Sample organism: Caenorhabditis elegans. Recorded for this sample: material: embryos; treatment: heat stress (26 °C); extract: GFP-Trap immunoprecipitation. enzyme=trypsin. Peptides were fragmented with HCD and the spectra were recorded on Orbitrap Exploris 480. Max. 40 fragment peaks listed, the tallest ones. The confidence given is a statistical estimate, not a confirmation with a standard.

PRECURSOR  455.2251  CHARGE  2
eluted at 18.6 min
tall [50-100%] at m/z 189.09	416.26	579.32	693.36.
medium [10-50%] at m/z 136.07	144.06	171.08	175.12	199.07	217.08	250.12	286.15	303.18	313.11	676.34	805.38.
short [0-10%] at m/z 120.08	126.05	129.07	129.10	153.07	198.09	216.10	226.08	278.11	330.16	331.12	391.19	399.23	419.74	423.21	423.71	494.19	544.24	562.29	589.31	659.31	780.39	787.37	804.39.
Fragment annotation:
| m/z | ion |
|---|---|
| 136.07 | Y immonium |
| 175.12 | y1 |
| 189.09 | a2 |
| 198.09 | TN-H2O internal |
| 199.07 | b2-H2O |
| 216.10 | TN internal |
| 217.08 | b2 |
| 250.12 | NY-CO internal |
| 278.11 | NY internal |
| 286.15 | y2-NH3 |
| 303.18 | y2 |
| 313.11 | b3-H2O |
| 331.12 | b3 |
| 391.19 | NYL internal |
| 399.23 | y3-NH3 |
| 416.26 | y3 |
| 494.19 | b4 |
| 562.29 | y4-NH3 |
| 579.32 | y4 |
| 676.34 | y5-NH3 |
| 693.36 | y5 |
Best candidate: DTNYLQR
Conf.: confident
Other possibilities: none in contention
Chemical formula: C38H60N12O14; Calculated monoisotopic mass: 908.4352 Da; Bonds covered: 5 of 6; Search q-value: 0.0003; Source protein: Probable serine/threonine-protein phosphatase PP2A regulatory subunit (paa-1, Q09543); Protein's organism: Caenorhabditis elegans; Neutral mass: 908.436 Da; Residues whose order the peaks leave open: D1-T2